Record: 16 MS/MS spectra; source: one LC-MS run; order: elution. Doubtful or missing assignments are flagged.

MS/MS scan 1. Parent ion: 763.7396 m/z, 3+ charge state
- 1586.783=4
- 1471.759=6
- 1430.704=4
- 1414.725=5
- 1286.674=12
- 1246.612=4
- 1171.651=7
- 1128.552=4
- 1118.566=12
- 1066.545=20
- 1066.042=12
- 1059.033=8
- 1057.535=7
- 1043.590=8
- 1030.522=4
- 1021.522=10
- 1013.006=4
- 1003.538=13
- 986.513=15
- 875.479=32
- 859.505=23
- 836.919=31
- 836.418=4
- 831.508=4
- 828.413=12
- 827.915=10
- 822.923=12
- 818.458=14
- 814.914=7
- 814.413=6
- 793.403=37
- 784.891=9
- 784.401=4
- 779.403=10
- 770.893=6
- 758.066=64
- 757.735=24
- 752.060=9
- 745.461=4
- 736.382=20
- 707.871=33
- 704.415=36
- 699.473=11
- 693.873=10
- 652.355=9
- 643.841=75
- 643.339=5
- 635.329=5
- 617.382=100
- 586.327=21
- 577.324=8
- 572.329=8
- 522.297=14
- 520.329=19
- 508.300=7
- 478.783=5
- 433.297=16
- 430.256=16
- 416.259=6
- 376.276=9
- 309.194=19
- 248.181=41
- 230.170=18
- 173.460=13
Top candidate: GC(+57.02)GLRK(+229.16)LEDPDDSSPGK(+229.16)
Posterior probability: 15%
Could also be: GC(+57.02)GLRK(+229.16)LEDPDDSPSGK(+229.16), probability 10%; something else, probability 75%
Neutral mass: 2288.197 Da
Labelled peaks, assuming the first: whole tag at 230.17, y4++ at 309.19, y1 at 376.28, y2 at 433.30, b8++ at 572.33, y4 at 617.38, y5 at 704.42, parent-H2O+++ at 757.74, parent-NH3+++ at 758.07, b12++ at 793.40, b13-H2O++ at 827.92, b13-H2O++ 13C at 828.41, b13++ at 836.92

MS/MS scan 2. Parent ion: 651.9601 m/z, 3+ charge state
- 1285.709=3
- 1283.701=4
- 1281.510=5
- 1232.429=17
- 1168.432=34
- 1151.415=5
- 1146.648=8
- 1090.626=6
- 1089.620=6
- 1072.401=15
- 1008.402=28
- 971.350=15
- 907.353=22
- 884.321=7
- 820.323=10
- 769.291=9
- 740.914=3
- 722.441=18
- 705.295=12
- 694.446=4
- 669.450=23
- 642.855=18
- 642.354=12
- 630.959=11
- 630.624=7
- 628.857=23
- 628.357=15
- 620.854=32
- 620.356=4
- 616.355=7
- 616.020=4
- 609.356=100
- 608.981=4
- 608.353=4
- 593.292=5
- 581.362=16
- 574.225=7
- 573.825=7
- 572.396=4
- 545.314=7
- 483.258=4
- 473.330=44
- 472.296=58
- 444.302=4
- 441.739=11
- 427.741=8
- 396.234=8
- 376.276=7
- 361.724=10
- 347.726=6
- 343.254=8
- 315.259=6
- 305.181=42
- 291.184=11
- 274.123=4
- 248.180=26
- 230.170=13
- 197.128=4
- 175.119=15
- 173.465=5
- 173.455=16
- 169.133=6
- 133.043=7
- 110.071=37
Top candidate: (+229.16)-IEHIC(+57.02)TSDNW(+31.99)M(+15.99)DR
Posterior probability: 85%
Could also be: something else, probability 15%
Molecular formula: C77[13C]4H125N22[15N]O29S2
Error: +1.3 ppm
Bonds covered: 9 of 12
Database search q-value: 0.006
Neutral mass: 1952.858 Da
Labelled peaks: immonium H at 110.07, immonium C(cam) at 133.04, y1 at 175.12, whole tag at 230.17, int(IC(+57.02)) at 274.12, b3++ at 305.18, a1 at 315.26, b1 at 343.25, b4++ at 361.72, b5++ at 441.74, a2 at 444.30, b2 at 472.30, b6-H2O++ at 483.26, a3 at 581.36, b8++ at 593.29, b3 at 609.36, parent-CH4SO+++ at 630.62, parent-CH4SO+++ 13C at 630.96, a4 at 694.45, y5-CH4SO at 705.30, b4 at 722.44, y5 at 769.29, y6-CH4SO at 820.32, y6 at 884.32, y7-CH4SO at 907.35, y7 at 971.35, y8-CH4SO at 1008.40, y8 at 1072.40, y9-CH4SO at 1168.43, y9 at 1232.43, y10-CH4SO at 1281.51

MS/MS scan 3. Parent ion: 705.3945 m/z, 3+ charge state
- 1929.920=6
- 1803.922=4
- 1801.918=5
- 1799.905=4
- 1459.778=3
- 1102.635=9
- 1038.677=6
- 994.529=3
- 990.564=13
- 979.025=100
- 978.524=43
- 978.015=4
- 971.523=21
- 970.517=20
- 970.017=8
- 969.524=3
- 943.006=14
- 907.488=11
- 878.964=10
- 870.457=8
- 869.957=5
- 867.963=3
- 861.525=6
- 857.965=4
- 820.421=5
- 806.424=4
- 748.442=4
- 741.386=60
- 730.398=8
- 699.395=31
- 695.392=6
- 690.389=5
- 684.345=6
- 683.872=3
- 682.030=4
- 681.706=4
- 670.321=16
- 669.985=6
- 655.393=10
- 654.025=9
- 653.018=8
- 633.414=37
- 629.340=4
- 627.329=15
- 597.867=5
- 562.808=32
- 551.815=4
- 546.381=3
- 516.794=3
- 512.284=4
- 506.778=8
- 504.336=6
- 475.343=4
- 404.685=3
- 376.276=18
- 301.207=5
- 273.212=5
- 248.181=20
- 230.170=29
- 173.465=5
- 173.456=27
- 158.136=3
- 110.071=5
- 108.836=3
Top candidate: (+229.16)-AGNASK(+229.16)DEIDSAVK(+229.16) with a sodium ion in place of a proton (+21.982 Da) (unlocalised)
Posterior probability: 90%
Neutral mass: 2113.162 Da
Labelled peaks: whole tag at 230.17, a1 at 273.21, b1 at 301.21, y1 at 376.28, y2 at 475.34, y7++ at 506.78, y3 at 546.38, b7++ at 551.82, b8++ at 627.33, y4 at 633.41, b9++ at 683.87, parent-H2O+++ at 699.40, b10++ at 741.39, y5 at 748.44, b12++ at 820.42, y6 at 861.53, b13++ at 869.96, y12-NH3++ at 870.46, y13++ at 907.49, b7 at 1102.64

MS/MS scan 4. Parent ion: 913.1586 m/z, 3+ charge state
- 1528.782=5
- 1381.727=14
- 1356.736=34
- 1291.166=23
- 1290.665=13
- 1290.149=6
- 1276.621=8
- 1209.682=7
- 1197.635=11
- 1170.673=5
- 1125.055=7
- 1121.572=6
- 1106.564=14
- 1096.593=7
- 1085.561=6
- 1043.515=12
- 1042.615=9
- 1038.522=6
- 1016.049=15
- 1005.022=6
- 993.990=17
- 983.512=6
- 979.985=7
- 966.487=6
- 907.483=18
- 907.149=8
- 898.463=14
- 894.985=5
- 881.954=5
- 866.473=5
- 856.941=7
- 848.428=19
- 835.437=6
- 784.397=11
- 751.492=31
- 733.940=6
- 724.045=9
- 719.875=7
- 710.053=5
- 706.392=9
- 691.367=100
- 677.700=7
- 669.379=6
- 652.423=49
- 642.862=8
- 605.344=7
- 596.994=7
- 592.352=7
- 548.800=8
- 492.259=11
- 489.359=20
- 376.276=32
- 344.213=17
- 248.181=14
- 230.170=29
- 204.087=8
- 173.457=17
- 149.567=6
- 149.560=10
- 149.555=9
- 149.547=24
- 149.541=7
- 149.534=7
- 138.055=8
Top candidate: (+229.16)-NPQREEIIGN(+0.98)GEQQYVYLK(+229.16)
Posterior probability: 99%
Molecular formula: C116[13C]8H195N29[15N]2O38
Error: +1.9 ppm
Bonds covered: 12 of 18
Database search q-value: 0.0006
Neutral mass: 2736.454 Da
Labelled peaks: whole tag at 230.17, b1 at 344.21, y1 at 376.28, y2 at 489.36, b6++ at 492.26, b7++ at 548.80, b8++ at 605.34, y3 at 652.42, b10++ at 691.37, b11++ at 719.88, y4 at 751.49, b12++ at 784.40, b13++ at 848.43, parent-H2O+++ at 907.15, parent-NH3+++ at 907.48, b6-NH3 at 966.49, b6 at 983.51, b15++ at 993.99, y6 at 1042.62, b16++ at 1043.52, b7 at 1096.59, b17++ at 1125.06, y7 at 1170.67, y18++ at 1197.64, b8 at 1209.68, y9 at 1356.74, b10 at 1381.73, y11 at 1528.78

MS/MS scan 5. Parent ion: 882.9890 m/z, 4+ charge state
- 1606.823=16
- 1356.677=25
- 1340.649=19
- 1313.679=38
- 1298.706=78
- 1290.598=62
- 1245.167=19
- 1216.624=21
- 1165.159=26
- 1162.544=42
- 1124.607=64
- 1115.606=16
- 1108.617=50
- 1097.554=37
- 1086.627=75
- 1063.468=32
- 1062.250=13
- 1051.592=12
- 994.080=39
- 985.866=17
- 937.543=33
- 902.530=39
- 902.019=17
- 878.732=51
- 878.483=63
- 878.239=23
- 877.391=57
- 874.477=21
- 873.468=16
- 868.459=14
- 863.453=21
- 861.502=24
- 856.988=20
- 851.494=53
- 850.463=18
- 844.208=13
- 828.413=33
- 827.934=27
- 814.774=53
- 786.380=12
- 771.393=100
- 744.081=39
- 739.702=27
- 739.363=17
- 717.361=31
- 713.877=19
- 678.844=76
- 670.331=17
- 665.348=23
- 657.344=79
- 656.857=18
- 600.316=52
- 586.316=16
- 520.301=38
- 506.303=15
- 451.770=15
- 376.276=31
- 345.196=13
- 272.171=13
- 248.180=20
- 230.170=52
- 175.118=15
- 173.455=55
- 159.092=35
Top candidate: (+229.16)-DK(+229.16)AEHC(+57.02)INDIAFK(+229.16)PDGTQLILAAGSR at M+1
Posterior probability: 90%
Molecular formula: C146[13C]12H258N39[15N]3O46S
Bonds covered: 12 of 25
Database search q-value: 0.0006
Neutral mass: 3527.927 Da (M+1 peak)
Labelled peaks: y1 at 175.12, whole tag at 230.17, b1 at 345.20, b4++ at 451.77, y10-H2O++ at 506.30, b5++ at 520.30, b6++ at 600.32, b7++ at 656.86, b8++ at 713.88, b13+++ at 744.08, b9++ at 771.39, b15+++ at 814.77, b10++ at 827.93, b11++ at 863.45, parent-H2O++++ at 878.24, parent-NH3++++ at 878.48, parent-NH3++++ 13C at 878.73, y15++ at 902.02, b4 at 902.53, y16++ at 937.54, y17++ at 994.08, y18++ at 1051.59, y11 at 1086.63, y19++ at 1108.62, b13++ at 1115.61, y20++ at 1165.16, y21++ at 1245.17, y13 at 1298.71

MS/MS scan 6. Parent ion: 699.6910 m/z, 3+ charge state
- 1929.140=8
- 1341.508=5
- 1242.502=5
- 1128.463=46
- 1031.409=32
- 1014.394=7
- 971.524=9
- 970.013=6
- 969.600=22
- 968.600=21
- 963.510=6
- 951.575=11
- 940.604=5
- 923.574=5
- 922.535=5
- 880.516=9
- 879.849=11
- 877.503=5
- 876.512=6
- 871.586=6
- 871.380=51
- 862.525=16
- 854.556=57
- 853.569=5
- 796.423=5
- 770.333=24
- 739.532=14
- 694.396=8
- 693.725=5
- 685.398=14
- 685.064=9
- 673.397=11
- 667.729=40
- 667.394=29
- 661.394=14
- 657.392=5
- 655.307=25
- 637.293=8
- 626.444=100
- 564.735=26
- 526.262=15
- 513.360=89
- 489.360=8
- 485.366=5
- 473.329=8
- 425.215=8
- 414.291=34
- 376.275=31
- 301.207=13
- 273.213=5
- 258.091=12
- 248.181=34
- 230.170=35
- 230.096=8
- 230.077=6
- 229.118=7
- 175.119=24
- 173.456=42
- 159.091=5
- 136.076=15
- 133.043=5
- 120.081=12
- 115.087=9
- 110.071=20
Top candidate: (+229.16)-ALVLLDNPC(+57.02)TDETSYR at M+1
Posterior probability: 99%
Molecular formula: C87[13C]4H147N22[15N]O31S
Bonds covered: 14 of 15
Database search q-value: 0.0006
Neutral mass: 2096.051 Da (M+1 peak)
Labelled peaks: immonium C(cam) at 133.04, immonium Y at 136.08, y1 at 175.12, int(LD) at 229.12, int(DN) at 230.08, int(PC(+57.02)-CO) at 230.10, whole tag at 230.17, int(PC(+57.02)) at 258.09, a1 at 273.21, b1 at 301.21, b2 at 414.29, y3 at 425.22, a3 at 485.37, b3 at 513.36, y4 at 526.26, y9++ at 564.74, b4 at 626.44, y5-H2O at 637.29, y5 at 655.31, b5 at 739.53, y6 at 770.33, b6 at 854.56, y7 at 871.38, a7 at 940.60, b7-NH3 at 951.58, b7 at 968.60, b7 13C at 969.60, y8 at 1031.41, y9 at 1128.46, y10 at 1242.50

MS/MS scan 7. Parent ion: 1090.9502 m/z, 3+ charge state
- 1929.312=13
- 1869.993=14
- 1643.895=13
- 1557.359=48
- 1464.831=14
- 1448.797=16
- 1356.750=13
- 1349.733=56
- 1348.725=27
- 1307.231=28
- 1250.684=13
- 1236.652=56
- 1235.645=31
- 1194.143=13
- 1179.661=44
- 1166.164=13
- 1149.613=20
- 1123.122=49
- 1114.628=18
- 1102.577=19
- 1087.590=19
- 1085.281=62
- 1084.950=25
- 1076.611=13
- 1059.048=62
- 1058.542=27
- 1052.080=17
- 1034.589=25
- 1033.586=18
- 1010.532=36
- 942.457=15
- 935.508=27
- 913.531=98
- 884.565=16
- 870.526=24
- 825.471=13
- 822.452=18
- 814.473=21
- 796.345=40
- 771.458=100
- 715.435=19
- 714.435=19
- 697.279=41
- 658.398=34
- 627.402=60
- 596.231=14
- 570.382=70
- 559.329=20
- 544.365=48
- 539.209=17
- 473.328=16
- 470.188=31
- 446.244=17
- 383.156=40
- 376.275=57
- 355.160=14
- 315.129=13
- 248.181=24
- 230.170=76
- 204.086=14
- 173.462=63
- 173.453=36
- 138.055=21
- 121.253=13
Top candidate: (+229.16)-DTIVLLC(+57.02)K(+229.16)PEPELNAAIPSANPAK(+229.16), carrying a sodium ion in place of a proton (+21.982 Da) at an undetermined site
Posterior probability: 90%
Neutral mass: 3269.829 Da
Labelled peaks: whole tag at 230.17, y1 at 376.28, b2 at 446.24, y3 at 544.37, b3 at 559.33, b4 at 658.40, b10++ at 814.47, y14++ at 822.45, b6 at 884.57, y7 at 913.53, y16++ at 935.51, b14++ at 1052.08, parent-H2O+++ at 1084.95, parent-NH3+++ at 1085.28, b15++ at 1087.59, b16++ at 1123.12, b17++ at 1179.66, y18++ at 1194.14, y19++ at 1250.68, b20++ at 1307.23, y21++ at 1356.75, y14 at 1643.90, y16 at 1869.99

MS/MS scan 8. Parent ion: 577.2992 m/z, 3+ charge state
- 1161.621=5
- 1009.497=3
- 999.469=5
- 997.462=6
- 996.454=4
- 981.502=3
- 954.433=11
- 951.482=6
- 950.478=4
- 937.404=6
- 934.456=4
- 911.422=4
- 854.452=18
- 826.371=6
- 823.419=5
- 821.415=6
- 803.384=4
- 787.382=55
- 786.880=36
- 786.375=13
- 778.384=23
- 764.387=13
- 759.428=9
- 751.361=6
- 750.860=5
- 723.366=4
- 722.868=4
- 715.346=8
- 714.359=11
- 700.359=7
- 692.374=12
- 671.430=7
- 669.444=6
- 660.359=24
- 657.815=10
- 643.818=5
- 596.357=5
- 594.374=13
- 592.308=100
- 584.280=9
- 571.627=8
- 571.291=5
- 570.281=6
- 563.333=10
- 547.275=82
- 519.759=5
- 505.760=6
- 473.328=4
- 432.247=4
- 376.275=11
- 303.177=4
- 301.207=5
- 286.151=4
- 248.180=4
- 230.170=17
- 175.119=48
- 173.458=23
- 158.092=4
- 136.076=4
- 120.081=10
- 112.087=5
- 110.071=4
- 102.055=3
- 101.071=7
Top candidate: (+229.16)-AMDLVQEEFLQR plus a sodium ion in place of a proton (+21.982 Da), site not determined
Posterior probability: 90%
Neutral mass: 1728.876 Da
Labelled peaks: immonium Q at 101.07, immonium E at 102.06, immonium R-NH3 at 112.09, immonium F at 120.08, y1-NH3 at 158.09, y1 at 175.12, whole tag at 230.17, y2-NH3 at 286.15, b1 at 301.21, y2 at 303.18, b2 at 432.25, b3 at 547.28, y4 at 563.33, parent-H2O+++ at 571.29, parent-NH3+++ at 571.63, y9++ at 592.31, b4 at 660.36, y5 at 692.37, y11++ at 715.35, b5 at 759.43, y6-NH3 at 826.37, y7-NH3 at 954.43

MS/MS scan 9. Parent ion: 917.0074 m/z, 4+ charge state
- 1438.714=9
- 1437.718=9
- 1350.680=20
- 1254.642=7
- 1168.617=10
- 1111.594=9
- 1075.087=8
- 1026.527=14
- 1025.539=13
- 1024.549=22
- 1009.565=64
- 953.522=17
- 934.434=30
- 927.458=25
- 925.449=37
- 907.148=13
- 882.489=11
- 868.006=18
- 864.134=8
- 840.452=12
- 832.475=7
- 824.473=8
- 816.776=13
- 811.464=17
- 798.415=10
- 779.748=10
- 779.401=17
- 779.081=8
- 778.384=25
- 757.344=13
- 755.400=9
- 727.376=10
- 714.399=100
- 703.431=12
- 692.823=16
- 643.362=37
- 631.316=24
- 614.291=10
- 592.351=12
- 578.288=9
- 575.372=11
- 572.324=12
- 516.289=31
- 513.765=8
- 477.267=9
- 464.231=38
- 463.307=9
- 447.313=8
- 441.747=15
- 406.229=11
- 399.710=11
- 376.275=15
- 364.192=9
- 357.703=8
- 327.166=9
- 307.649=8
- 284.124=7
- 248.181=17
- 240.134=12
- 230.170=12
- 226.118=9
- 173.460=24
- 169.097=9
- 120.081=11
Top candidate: (+229.16)-NK(+229.16)SEDSTK(+229.16)DDIDLDALAAEIEGAGAAK(+229.16) at M+1
Posterior probability: 85%
Could also be: something else, probability 15%
Molecular formula: C145[13C]16H267N35[15N]4O56
Bonds covered: 12 of 26
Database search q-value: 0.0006
Neutral mass: 3664.000 Da (M+1 peak)
Labelled peaks: whole tag at 230.17, y1 at 376.28, y2 at 447.31, y4 at 575.37, y6 at 703.43, b14+++ at 755.40, b15+++ at 779.08, b16+++ at 816.78, y7 at 832.48, b17+++ at 840.45, b18+++ at 864.13, b19+++ at 907.15, b13++ at 1075.09

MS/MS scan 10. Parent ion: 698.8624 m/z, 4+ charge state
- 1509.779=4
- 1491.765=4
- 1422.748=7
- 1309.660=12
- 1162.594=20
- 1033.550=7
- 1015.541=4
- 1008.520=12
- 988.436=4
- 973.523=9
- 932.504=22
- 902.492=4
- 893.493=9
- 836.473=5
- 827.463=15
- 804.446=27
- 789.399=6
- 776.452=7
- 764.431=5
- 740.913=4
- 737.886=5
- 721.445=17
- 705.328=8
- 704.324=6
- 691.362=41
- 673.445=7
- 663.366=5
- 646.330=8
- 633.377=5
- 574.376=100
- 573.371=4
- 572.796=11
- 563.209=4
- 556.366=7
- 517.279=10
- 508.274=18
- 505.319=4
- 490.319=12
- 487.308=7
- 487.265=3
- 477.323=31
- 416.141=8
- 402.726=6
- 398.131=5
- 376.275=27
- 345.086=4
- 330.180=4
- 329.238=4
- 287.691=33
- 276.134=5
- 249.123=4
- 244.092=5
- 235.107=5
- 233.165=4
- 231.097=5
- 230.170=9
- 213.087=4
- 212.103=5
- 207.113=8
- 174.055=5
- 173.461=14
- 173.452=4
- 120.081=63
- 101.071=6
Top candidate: (+229.16)-VSGW(+31.99)LQTEFLSFQDGDFPTK(+229.16)
Posterior probability: 85%
Could also be: something else, probability 15%
Molecular formula: C123[13C]8H192N26[15N]2O39
Error: +3.4 ppm
Bonds covered: 16 of 19
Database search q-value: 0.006
Neutral mass: 2791.420 Da
Labelled peaks: immonium Q at 101.07, immonium F at 120.08, int(SF-CO) at 207.11, int(TE-H2O) at 213.09, whole tag at 230.17, int(TE) at 231.10, int(SF) at 235.11, int(QD) at 244.09, int(FQ) at 276.13, y3++ at 287.69, b1 at 329.24, y1 at 376.28, int(QDGD) at 416.14, y2 at 477.32, y3-H2O at 556.37, y3 at 574.38, a4 at 663.37, b4 at 691.36, y4 at 721.45, a5 at 776.45, b5 at 804.45, y5 at 836.47, y6 at 893.49, b6 at 932.50, y7 at 1008.52, b7-H2O at 1015.54, b7 at 1033.55, b8 at 1162.59, b9 at 1309.66, b10 at 1422.75, b11-H2O at 1491.77, b11 at 1509.78

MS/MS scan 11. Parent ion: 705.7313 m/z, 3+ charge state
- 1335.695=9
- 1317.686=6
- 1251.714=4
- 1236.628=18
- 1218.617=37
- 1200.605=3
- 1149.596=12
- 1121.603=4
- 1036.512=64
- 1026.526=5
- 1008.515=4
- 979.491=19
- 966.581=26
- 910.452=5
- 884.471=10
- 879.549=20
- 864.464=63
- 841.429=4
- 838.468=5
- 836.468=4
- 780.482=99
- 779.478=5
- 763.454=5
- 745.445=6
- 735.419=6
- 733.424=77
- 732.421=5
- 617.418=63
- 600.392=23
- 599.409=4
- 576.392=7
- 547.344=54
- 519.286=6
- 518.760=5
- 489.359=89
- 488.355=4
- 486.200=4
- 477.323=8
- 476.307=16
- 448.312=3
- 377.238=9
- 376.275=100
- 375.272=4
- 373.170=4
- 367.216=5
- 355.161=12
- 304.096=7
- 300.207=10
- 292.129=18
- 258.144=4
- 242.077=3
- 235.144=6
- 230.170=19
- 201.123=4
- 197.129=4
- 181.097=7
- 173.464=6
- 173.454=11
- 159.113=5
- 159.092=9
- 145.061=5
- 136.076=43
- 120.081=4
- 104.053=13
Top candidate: (+229.16)-FVAWMN(+0.98)GLSVYQIK(+229.16)
Posterior probability: 99%
Molecular formula: C95[13C]8H157N19[15N]2O24S
Error: +3.8 ppm
Bonds covered: 13 of 13
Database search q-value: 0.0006
Neutral mass: 2114.172 Da
Labelled peaks: immonium M at 104.05, immonium F at 120.08, immonium Y at 136.08, immonium W at 159.09, int(LS) at 201.12, whole tag at 230.17, int(GLS) at 258.14, int(YQ) at 292.13, int(MN(+0.98)G) at 304.10, int(N(+0.98)GLS) at 373.17, y1 at 376.28, b1 at 377.24, a2 at 448.31, b2 at 476.31, y2 at 489.36, b3 at 547.34, y3-H2O at 599.41, y3-NH3 at 600.39, y3 at 617.42, b4 at 733.42, y4-NH3 at 763.45, y4 at 780.48, a5 at 836.47, b5 at 864.46, y5 at 879.55, y6 at 966.58, b6 at 979.49, a7 at 1008.52, b7 at 1036.51, a8 at 1121.60, b8 at 1149.60, b9-H2O at 1218.62, b9 at 1236.63, y9 at 1251.71, b10-H2O at 1317.69, b10 at 1335.70

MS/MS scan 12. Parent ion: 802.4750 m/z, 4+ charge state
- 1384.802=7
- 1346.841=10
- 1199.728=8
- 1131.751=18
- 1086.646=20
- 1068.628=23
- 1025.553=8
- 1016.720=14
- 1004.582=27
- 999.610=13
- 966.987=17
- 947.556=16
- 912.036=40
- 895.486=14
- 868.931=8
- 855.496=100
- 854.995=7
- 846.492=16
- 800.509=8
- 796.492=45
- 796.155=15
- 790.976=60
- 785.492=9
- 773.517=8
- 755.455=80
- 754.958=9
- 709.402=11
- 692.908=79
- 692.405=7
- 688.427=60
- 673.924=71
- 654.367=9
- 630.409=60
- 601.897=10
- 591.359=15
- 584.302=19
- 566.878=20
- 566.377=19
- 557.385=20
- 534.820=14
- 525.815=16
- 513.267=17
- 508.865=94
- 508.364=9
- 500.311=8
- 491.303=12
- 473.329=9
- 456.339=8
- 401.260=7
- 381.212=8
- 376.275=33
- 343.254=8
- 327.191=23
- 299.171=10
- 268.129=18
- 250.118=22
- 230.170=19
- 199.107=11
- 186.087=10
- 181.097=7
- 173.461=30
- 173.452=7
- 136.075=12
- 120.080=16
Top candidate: (+229.16)-IITMLPTSINAIEAYSGAN(+0.98)GILK(+229.16)K(+229.16)
Posterior probability: 99%
Molecular formula: C137[13C]12H251N30[15N]3O41S
Error: +3.3 ppm
Bonds covered: 18 of 23
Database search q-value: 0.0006
Neutral mass: 3205.871 Da
Labelled peaks: immonium Y at 136.08, int(PT-H2O) at 181.10, int(NA) at 186.09, int(PT) at 199.11, whole tag at 230.17, int(INA) at 299.17, b1 at 343.25, y1 at 376.28, b2 at 456.34, y5++ at 508.87, int(PTSIN) at 513.27, b3 at 557.39, y6++ at 566.38, y6++ 13C at 566.88, int(PTSINA) at 584.30, y7++ at 601.90, y8++ at 630.41, y9++ at 673.92, b4 at 688.43, y10++ at 755.46, y11++ at 790.98, y12-H2O++ at 846.49, y12++ at 855.50, y13++ at 912.04, y14++ at 947.56, b7 at 999.61, y15++ at 1004.58, y5 at 1016.72, b8-H2O at 1068.63, b8 at 1086.65, y6 at 1131.75, b9 at 1199.73, y9 at 1346.84, b11 at 1384.80

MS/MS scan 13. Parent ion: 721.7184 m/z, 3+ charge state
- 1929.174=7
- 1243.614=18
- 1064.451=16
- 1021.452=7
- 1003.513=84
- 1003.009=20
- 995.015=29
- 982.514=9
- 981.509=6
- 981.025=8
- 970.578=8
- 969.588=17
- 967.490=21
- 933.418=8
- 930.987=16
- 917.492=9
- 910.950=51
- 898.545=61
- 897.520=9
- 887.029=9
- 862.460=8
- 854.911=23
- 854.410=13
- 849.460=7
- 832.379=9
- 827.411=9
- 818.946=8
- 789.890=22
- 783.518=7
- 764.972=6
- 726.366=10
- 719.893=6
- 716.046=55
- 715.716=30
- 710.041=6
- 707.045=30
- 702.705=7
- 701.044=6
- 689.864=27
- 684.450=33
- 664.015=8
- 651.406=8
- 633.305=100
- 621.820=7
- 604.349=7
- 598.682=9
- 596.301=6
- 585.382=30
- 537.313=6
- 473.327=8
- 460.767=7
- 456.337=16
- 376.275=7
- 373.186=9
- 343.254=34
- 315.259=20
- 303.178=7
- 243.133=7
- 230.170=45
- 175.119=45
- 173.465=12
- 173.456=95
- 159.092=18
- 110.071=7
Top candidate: none found
Neutral mass: 2162.133 Da

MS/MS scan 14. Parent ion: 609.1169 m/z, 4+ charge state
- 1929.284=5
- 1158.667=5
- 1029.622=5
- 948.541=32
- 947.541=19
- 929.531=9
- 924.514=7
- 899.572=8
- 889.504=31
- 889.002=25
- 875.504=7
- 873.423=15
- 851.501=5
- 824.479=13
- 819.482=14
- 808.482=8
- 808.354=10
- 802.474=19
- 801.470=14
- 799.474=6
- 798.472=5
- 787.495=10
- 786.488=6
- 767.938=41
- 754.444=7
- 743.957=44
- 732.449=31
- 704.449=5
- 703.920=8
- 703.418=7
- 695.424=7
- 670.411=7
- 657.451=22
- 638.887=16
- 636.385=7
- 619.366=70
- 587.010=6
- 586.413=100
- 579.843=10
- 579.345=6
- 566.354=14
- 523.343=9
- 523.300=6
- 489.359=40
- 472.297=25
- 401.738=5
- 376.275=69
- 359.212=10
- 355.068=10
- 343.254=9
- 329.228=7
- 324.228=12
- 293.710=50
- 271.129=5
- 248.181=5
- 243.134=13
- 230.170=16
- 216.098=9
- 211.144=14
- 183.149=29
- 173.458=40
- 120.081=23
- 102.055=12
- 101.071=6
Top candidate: (+229.16)-EIFLSQPILLELEAPLK(+229.16) + a sodium ion in place of a proton (+21.982 Da) (site open)
Posterior probability: 90%
Neutral mass: 2432.438 Da
Labelled peaks: immonium Q at 101.07, immonium E at 102.06, immonium F at 120.08, int(PI-CO) at 183.15, int(PI) at 211.14, int(SQ) at 216.10, whole tag at 230.17, int(LE) at 243.13, y3++ at 293.71, int(PIL) at 324.23, y4++ at 329.23, b1 at 359.21, y1 at 376.28, b2 at 472.30, y2 at 489.36, y3 at 586.41, b3 at 619.37, y9++ at 638.89, y4 at 657.45, y10++ at 695.42, a4 at 704.45, b4 at 732.45, y11++ at 743.96, y5 at 786.49, y12-NH3++ at 799.47, b5-H2O at 801.47, b5 at 819.48, y13++ at 851.50, y6 at 899.57, b6-H2O at 929.53, b6 at 947.54

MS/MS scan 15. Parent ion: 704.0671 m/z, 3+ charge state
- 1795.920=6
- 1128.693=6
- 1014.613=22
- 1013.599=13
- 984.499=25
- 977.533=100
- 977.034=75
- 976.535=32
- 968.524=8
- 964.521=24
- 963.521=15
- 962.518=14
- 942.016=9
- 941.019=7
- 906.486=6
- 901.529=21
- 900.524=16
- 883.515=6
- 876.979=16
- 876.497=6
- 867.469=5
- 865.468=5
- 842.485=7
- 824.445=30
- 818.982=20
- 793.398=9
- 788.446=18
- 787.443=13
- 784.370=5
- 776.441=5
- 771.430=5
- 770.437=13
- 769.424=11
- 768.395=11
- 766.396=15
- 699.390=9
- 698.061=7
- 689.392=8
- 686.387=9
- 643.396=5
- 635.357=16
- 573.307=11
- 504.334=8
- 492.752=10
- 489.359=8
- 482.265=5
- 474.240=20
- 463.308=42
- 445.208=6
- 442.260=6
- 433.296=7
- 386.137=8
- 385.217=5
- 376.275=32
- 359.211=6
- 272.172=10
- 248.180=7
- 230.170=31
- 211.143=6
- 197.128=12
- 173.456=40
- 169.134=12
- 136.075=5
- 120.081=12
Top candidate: none found
Neutral mass: 2109.179 Da

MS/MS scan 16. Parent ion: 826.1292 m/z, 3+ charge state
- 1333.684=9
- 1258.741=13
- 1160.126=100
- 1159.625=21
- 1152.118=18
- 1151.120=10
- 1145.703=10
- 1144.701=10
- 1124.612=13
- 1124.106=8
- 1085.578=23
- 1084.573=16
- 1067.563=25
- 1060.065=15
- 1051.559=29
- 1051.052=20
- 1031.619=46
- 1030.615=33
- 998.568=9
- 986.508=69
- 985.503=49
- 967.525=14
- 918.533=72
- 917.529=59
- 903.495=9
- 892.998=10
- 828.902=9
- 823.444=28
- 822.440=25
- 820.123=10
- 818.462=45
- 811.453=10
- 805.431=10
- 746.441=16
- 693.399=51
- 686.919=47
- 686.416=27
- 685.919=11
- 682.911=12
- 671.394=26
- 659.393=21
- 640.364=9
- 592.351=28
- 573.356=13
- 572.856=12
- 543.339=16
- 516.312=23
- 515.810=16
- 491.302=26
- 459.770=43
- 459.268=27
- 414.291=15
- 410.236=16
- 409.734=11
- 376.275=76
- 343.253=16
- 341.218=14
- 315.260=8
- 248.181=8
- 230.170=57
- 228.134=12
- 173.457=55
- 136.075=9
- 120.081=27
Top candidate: unidentified
Neutral mass: 2475.366 Da

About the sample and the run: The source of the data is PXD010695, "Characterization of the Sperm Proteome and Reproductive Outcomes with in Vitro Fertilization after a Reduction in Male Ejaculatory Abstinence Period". In terms of species, the sample is from Homo sapiens. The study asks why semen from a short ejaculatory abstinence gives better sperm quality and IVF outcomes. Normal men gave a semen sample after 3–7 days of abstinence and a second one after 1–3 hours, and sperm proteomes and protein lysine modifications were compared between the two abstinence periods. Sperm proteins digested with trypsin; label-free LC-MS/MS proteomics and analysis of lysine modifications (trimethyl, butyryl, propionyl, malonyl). Recorded for this sample: material: sperm from semen; clinical group: normal. Digestion protease: trypsin. The peptide ions were fragmented by HCD; the mass spectrometer was Orbitrap Fusion.